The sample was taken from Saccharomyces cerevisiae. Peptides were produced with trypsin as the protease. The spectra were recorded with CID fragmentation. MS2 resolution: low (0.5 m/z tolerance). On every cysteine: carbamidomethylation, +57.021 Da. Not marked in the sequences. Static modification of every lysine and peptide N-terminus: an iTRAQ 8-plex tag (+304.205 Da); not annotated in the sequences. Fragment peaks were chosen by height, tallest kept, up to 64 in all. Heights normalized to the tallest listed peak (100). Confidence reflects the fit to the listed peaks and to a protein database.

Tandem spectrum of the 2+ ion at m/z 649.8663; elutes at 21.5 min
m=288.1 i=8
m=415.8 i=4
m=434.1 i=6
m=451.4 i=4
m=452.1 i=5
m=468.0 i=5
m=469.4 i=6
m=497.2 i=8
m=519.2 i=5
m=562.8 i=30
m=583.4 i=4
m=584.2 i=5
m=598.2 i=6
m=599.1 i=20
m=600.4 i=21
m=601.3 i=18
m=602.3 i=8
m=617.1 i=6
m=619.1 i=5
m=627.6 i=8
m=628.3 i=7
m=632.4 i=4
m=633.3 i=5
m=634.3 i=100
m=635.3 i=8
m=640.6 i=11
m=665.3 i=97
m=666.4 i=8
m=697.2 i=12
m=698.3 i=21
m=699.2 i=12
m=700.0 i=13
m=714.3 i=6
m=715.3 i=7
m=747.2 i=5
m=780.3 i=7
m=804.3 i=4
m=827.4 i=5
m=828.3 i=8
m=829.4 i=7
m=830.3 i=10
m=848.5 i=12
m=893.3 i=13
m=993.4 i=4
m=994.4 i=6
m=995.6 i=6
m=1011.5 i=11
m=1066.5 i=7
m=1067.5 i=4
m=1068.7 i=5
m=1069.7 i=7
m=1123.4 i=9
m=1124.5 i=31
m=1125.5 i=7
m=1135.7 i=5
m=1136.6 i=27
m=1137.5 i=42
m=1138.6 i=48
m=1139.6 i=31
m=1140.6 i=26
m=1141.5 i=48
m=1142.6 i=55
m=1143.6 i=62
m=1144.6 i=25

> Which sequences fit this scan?
TLDLTFER (prob. 0.99)

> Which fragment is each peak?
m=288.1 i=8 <none>
m=415.8 i=4 <none>
m=434.1 i=6 <y3-17>
m=451.4 i=4 <none>
m=452.1 i=5 <none>
m=468.0 i=5 <none>
m=469.4 i=6 <none>
m=497.2 i=8 <none>
m=519.2 i=5 <b2>
m=562.8 i=30 <none>
m=583.4 i=4 <none>
m=584.2 i=5 <none>
m=598.2 i=6 <none>
m=599.1 i=20 <none>
m=600.4 i=21 <none>
m=601.3 i=18 <none>
m=602.3 i=8 <none>
m=617.1 i=6 <none>
m=619.1 i=5 <none>
m=627.6 i=8 <none>
m=628.3 i=7 <none>
m=632.4 i=4 <none>
m=633.3 i=5 <none>
m=634.3 i=100 <b3>
m=635.3 i=8 <b3 isotope>
m=640.6 i=11 <prec-18^2+>
m=665.3 i=97 <y5>
m=666.4 i=8 <y5 isotope>
m=697.2 i=12 <none>
m=698.3 i=21 <none>
m=699.2 i=12 <none>
m=700.0 i=13 <none>
m=714.3 i=6 <none>
m=715.3 i=7 <none>
m=747.2 i=5 <none>
m=780.3 i=7 <y6>
m=804.3 i=4 <none>
m=827.4 i=5 <none>
m=828.3 i=8 <none>
m=829.4 i=7 <none>
m=830.3 i=10 <b5-18>
m=848.5 i=12 <b5>
m=893.3 i=13 <y7>
m=993.4 i=4 <none>
m=994.4 i=6 <none>
m=995.6 i=6 <none>
m=1011.5 i=11 <none>
m=1066.5 i=7 <none>
m=1067.5 i=4 <none>
m=1068.7 i=5 <none>
m=1069.7 i=7 <none>
m=1123.4 i=9 <none>
m=1124.5 i=31 <b7>
m=1125.5 i=7 <b7 isotope>
m=1135.7 i=5 <none>
m=1136.6 i=27 <none>
m=1137.5 i=42 <none>
m=1138.6 i=48 <none>
m=1139.6 i=31 <none>
m=1140.6 i=26 <none>
m=1141.5 i=48 <none>
m=1142.6 i=55 <none>
m=1143.6 i=62 <none>
m=1144.6 i=25 <none>